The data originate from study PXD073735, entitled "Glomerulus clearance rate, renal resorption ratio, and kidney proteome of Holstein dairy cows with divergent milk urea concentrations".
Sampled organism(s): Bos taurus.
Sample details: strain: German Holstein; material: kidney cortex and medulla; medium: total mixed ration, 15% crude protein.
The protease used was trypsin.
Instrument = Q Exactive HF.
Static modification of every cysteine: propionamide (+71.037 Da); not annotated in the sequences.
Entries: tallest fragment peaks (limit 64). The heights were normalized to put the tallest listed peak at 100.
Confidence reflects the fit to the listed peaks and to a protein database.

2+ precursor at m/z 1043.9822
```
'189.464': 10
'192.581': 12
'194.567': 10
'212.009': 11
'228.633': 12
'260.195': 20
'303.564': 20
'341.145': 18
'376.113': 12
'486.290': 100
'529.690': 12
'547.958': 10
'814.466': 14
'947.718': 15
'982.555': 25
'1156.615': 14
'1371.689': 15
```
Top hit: MEDPDQGSASSPASAAVPELK [probable, 90%]
Bonds covered: 7 of 20
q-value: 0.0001
Measured neutral mass: 2085.950 Da
Peak labels: y2 260.195, y4 486.290, y8 814.466, y10 982.555, y12 1156.615, y15 1371.689, b3 376.113, internal-PDQ 341.145